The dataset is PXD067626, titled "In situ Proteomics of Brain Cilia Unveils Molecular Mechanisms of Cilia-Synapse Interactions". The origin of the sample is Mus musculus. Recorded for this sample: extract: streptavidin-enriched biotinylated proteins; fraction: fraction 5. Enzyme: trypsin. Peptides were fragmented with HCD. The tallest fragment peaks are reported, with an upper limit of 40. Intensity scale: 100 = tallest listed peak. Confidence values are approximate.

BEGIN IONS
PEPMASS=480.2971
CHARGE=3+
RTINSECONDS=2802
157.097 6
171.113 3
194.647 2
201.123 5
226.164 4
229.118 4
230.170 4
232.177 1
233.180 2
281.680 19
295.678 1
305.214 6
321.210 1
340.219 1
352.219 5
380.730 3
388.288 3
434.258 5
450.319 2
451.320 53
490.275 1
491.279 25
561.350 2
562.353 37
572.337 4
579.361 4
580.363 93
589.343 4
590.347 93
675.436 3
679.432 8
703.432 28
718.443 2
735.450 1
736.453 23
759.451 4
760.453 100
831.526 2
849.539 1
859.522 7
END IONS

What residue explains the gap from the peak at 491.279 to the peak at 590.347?
A residue mass of 99.068, that of valine (V), matches the observed gap of 99.068.

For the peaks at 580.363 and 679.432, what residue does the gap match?
Observed 99.069, residue mass 99.068, matched to valine (V).

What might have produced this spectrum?
[+304.2071]-EGVLGVEK[+304.2071] 99%

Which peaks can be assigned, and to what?
157.097 (int(GV)) | 171.113 (int(LG)) | 201.123 (int(VE-28)) | 226.164 (y1(2+)) | 229.118 (int(VE)) | 281.680 (y2-18(2+)) | 305.214 (tag ion) | 340.219 (y3(2+)) | 434.258 (b1) | 451.320 (y1) | 491.279 (b2) | 562.353 (a3) | 572.337 (b3-18) | 580.363 (y2) | 590.347 (b3) | 675.436 (a4) | 679.432 (y3) | 703.432 (b4) | 718.443 (y4-18) | 736.453 (y4) | 760.453 (b5) | 831.526 (y5-18) | 849.539 (y5) | 859.522 (b6)

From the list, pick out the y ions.
y1, y2, y3, y4 and y5.